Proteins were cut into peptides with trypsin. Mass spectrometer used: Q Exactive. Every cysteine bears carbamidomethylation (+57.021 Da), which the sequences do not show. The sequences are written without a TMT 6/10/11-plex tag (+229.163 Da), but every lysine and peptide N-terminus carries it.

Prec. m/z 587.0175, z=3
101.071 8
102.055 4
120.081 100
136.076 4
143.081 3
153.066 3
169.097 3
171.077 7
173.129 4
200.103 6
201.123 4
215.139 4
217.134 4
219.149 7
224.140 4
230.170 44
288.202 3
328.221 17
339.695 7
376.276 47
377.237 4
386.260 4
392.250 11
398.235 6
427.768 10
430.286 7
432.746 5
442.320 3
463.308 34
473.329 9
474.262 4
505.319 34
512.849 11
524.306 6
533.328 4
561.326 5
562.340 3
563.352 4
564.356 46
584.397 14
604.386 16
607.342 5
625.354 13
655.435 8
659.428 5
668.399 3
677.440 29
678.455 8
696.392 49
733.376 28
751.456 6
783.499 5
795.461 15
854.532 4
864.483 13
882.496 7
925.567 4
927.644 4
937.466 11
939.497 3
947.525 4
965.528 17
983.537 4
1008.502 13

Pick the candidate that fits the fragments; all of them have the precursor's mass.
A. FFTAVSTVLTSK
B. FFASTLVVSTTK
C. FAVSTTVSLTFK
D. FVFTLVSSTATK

A (FFTAVSTVLTSK). Matched ions (b and y): 11 for A, 3 for B, 2 for C and 2 for D.

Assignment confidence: 0.99
Peak annotations: 120.081 = Imm-F, 173.129 = internal-TV-CO, 201.123 = internal-TV, 215.139 = internal-LT, 230.170 = whole tag, 376.276 = y1, 377.237 = b1, 463.308 = y2, 524.306 = b2, 564.356 = y3, 607.342 = b3-H2O, 625.354 = b3, 659.428 = y4-H2O, 668.399 = a4, 677.440 = y4, 696.392 = b4, 795.461 = b5, 864.483 = b6-H2O, 882.496 = b6, 965.528 = b7-H2O, 983.537 = b7
Another precursor seems to contribute: TVMGDFGAFVEK [z=3] - 430.286 = b2, 505.319 = y2, 561.326 = b3, 604.386 = y3, 733.376 = b5, 751.456 = y4, 937.466 = b7, 1008.502 = b8